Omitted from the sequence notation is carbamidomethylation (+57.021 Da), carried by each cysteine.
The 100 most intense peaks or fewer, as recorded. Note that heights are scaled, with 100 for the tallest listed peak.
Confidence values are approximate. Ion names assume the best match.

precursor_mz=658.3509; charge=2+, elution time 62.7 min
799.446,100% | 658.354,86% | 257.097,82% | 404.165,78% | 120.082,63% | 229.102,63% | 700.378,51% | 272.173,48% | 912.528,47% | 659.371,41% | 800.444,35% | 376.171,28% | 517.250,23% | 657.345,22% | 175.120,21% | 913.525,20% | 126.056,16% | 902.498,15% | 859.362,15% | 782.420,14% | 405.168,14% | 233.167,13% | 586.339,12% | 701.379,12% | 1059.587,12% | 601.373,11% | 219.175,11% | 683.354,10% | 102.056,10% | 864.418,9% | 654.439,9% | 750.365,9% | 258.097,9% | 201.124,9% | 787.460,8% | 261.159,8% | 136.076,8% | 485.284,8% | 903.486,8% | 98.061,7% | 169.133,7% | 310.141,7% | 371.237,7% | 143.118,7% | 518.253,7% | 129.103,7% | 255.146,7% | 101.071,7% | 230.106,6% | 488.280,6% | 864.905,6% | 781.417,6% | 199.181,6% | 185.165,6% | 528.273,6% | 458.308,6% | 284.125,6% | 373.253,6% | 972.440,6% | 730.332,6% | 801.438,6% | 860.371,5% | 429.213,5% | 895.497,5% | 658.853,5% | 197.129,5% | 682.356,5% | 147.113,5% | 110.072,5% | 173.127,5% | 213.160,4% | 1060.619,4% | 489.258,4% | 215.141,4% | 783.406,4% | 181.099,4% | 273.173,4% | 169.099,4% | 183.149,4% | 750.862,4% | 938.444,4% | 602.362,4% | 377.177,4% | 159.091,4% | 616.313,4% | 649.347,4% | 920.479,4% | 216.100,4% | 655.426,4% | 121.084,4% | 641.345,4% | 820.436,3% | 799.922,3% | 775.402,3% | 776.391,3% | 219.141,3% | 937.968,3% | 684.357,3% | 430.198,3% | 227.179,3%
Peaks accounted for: 98.061 a1, 120.082 Imm-F, 121.084 Imm-F isotope, 126.056 b1, 169.133 int(VP-CO), 175.120 y1, 185.165 int(IV-CO), 197.129 int(VP), 213.160 int(IV), 216.100 int(NT), 229.102 a2, 230.106 a2 isotope, 233.167 int(FI-CO), 255.146 y2-NH3, 257.097 b2, 258.097 b2 isotope, 261.159 int(FI), 272.173 y2, 371.237 y3, 376.171 a3, 377.177 a3 isotope, 404.165 b3, 405.168 b3 isotope, 429.213 int(VNTN), 485.284 y4, 489.258 a4, 517.250 b4, 518.253 b4 isotope, 586.339 y5, 616.313 b5, 649.347 prec-H2O^2+, 683.354 y6-NH3, 684.357 y6-NH3 isotope, 700.378 y6, 701.379 y6 isotope, 782.420 y7-NH3, 799.446 y7, 800.444 y7 isotope, 895.497 y8-NH3, 912.528 y8, 913.525 y8 isotope, 1059.587 y9
Proposed peptide: [Formyl]-PMFIVNTNVPR (confidence 90%)
Modified residues: formylation on the N-terminus
Chemical formula: C59H94N16O16S
Calculated monoisotopic mass: 1314.6754 Da
Error: +9.0 ppm
Share of listed intensity explained: 65%
Cleavages seen: 10 of 10
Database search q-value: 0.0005
Organism: Homo sapiens

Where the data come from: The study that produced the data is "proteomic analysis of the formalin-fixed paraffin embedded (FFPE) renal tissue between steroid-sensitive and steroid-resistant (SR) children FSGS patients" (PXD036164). The specimen is from Homo sapiens. Experimental condition: material: kidney biopsy, formalin-fixed paraffin-embedded; clinical group: focal segmental glomerulosclerosis (children). The proteins had been digested by trypsin. Spectra were recorded on Q Exactive HF using HCD fragmentation.